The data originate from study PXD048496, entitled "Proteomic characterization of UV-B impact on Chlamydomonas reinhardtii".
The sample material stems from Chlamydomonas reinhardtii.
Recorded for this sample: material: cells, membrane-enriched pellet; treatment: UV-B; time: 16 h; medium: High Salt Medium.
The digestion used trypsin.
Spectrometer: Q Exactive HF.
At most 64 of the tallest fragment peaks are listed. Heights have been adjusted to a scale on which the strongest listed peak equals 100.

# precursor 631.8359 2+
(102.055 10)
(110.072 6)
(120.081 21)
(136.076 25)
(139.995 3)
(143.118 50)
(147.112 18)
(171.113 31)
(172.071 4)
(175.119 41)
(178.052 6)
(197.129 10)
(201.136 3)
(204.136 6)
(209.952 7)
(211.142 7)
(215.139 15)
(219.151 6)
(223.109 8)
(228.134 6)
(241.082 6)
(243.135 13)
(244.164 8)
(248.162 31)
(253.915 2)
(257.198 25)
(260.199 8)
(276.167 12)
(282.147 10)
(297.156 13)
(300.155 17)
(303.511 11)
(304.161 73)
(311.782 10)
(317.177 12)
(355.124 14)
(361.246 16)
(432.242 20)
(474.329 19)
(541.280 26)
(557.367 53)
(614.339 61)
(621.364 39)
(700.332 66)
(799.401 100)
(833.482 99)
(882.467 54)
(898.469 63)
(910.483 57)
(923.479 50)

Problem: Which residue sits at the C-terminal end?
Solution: Lysine [K].

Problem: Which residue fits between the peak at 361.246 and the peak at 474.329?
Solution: The gap is 113.083, which matches leucine or isoleucine (L/I), residue mass 113.084.

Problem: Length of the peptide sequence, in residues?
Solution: It has 11 residues.

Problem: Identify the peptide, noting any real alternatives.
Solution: GLEENVM[Oxidation]LLTK, 99%

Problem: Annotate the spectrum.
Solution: 102.055 [immonium E]; 143.118 [a2]; 147.112 [y1]; 171.113 [b2]; 248.162 [y2]; 282.147 [b3-H2O]; 300.155 [b3]; 361.246 [y3]; 474.329 [y4]; 557.367 [y5-CH4SO]; 621.364 [y5]